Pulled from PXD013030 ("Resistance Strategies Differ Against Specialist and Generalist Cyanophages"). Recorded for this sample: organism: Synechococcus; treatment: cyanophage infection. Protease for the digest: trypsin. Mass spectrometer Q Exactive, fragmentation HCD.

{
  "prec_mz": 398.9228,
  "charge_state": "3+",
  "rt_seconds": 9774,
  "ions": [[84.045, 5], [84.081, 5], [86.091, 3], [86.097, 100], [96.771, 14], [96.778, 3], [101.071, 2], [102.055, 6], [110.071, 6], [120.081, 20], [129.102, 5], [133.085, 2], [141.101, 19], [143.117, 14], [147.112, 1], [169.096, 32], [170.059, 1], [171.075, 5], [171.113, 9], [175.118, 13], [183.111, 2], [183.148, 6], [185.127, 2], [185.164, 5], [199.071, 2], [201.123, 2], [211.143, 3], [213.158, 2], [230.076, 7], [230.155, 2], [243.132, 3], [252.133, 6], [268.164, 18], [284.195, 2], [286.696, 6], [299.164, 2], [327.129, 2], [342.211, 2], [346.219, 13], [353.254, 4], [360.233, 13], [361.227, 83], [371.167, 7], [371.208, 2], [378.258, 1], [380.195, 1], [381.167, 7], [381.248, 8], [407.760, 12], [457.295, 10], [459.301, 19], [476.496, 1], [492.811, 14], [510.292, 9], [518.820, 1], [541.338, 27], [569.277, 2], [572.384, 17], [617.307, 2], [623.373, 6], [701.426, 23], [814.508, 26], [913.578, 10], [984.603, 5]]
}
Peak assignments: {"y1+": 175.118, "y2+": 360.233, "y3+": 459.301, "y3++": 230.155, "y4+": 572.384, "y4++": 286.696, "y5+": 701.426, "y6+": 814.508, "y6++": 407.760, "y7+": 913.578, "y7++": 457.295, "y8++": 492.811, "y9++": 541.338, "y9+++": 361.227, "b2+": 211.143, "b4+": 381.248, "b6+": 623.373, "y5-H2O++": 342.211, "a2+": 183.148, "a4+": 353.254, "int PA-CO": 141.101, "int AV-CO": 143.117, "int PA": 169.096, "int AV": 171.113, "int VL-CO": 185.164, "int VL": 213.158, "int LE": 243.132, "int PAV": 268.164, "int AVL": 284.195, "int PAVLE": 510.292, "E-H2O immonium": 84.045, "L/I immonium": 86.097, "E immonium": 102.055}
First choice: IPAVLELVK[Carbamidomethyl]R
Confidence: good, 90%
Could also be: none
Formula: C55H99N15O14; Precursor mass error: -2.5 ppm; Bonds covered: 9 of 9; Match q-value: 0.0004; Stretches of unproven order: none